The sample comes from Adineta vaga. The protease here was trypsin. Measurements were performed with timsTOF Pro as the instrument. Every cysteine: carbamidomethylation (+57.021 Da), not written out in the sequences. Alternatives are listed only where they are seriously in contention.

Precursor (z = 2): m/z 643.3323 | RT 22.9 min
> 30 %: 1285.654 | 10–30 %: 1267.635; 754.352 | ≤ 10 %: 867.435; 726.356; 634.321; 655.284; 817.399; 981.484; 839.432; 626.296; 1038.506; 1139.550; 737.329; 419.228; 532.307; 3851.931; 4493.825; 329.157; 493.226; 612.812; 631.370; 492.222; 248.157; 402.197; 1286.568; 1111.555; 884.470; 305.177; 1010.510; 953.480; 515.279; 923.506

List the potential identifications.
RGDYYVLNGTK
P(correct): 99%

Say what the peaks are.
1285.654: p; 754.352: b6; 867.435: b7; 726.356: a6; 634.321: p-H2O++; 655.284: b5; 981.484: b8; 1038.506: b9; 1139.550: b10; 737.329: b6-NH3; 419.228: y4; 532.307: y5; 329.157: b3; 631.370: y6; 492.222: b4; 248.157: y2; 402.197: y4-NH3; 1111.555: y10-H2O; 305.177: y3; 1010.510: a9; 953.480: a8; 515.279: y5-NH3

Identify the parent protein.
Short/branched chain specific acyl-CoA dehydrogenase, mitochondrial (XAT740_LOCUS26098, A0A814ZSW0, Adineta ricciae), residues 835 to 845; the same sequence is also encoded elsewhere (other genes: 3).

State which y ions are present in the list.
y2, y3, y4, y5 and y6.

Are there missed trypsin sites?
Yes: after R1 (1 in all).

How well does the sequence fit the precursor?
Expected m/z 643.3304; deviation +3.0 ppm.